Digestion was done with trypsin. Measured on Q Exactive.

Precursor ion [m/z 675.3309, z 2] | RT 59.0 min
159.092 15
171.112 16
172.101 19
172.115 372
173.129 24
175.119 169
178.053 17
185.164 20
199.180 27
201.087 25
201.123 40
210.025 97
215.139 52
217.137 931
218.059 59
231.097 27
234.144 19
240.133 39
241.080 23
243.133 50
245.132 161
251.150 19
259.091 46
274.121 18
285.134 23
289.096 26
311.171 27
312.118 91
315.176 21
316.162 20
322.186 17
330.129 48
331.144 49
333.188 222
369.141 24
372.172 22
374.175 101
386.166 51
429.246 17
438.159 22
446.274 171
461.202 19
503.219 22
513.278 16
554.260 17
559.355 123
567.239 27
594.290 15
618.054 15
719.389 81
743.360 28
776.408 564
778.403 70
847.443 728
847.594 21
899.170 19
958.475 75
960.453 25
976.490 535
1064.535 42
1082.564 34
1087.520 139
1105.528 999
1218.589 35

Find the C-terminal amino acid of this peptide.
Arginine, written R.

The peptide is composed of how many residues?
Number of residues: 12.

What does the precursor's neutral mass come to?
Take the m/z, subtract 1.00728, multiply what remains by 2, and you get 1348.647 Da.

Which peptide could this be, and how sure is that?
MIEEAGC(+57.02)IIGTR
Confidence in the match: 0.99

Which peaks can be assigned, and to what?
175.12 y(1), 333.19 y(3), 446.27 y(4), 559.36 y(5), 719.39 y(6), 776.41 y(7), 847.44 y(8), 976.49 y(9), 1105.53 y(10), 245.13 b(2), 374.18 b(3), 503.22 b(4), 315.18 y(3)-18, 316.16 y(3)-17, 429.25 y(4)-17, 958.48 y(9)-18, 1087.52 y(10)-18, 217.14 a(2), 171.11 int. IG, 201.09 int. EA, 215.14 int. IE-28, 218.06 int. GC(+57.02), 231.10 int. EE-28, 241.08 int. EE-18, 243.13 int. IE, 259.09 int. EE, 274.12 int. C(+57.02)I, 289.10 int. AGC(+57.02), 312.12 int. EEA-18, 330.13 int. EEA, 331.14 int. GC(+57.02)I